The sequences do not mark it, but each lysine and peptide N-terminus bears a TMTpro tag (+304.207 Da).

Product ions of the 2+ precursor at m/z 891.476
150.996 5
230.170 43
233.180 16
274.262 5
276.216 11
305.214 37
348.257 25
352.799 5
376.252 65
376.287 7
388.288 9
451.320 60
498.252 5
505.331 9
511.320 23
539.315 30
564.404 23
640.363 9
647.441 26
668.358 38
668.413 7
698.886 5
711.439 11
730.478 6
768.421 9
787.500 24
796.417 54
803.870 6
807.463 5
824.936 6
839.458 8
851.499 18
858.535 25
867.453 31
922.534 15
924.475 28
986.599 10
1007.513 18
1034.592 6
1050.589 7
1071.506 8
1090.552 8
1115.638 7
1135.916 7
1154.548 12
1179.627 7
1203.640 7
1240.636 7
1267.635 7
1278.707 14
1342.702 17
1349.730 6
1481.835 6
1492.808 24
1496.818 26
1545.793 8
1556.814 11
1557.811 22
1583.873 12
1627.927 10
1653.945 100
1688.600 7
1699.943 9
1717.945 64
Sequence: AYEQAGM(+15.99)M(+15.99)LK [99%]
Chemical formula: C65[13C]14H130N14[15N]4O23S2
Theoretical neutral mass: 1780.9349 Da
Share of listed intensity explained: 50%
Bonds covered: 9 of 9
Protein's organism: Mus musculus
Assignments: 451.320 is y1 +K, 564.404 is y2 +L, 711.439 is y3 +M(+15.99), 376.252 is b1 +A, 539.315 is b2 +Y, 668.358 is b3 +E, 796.417 is b4 +Q, 867.453 is b5 +A, 924.475 is b6 +G, 1071.506 is b7 +M(+15.99), 647.441 is y3-CH4SO, 851.499 is y5-CH4SO, 922.534 is y6-CH4SO, 1050.589 is y7-CH4SO, 1342.702 is y9-CH4SO, 1007.513 is b7-CH4SO, 1154.548 is b8-CH4SO, 1267.635 is b9-CH4SO, 348.257 is a1, 511.320 is a2, 640.363 is a3, 768.421 is a4, 839.458 is a5, 305.214 is whole tag

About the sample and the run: The sample was taken from Mus musculus. Conditions of this sample: strain: C57BL/6J; genotype: wild type; mixed in run: ages 6, 15, 24 and 30 months. Proteins were proteolysed with trypsin. The peptides were measured on Orbitrap Fusion Lumos.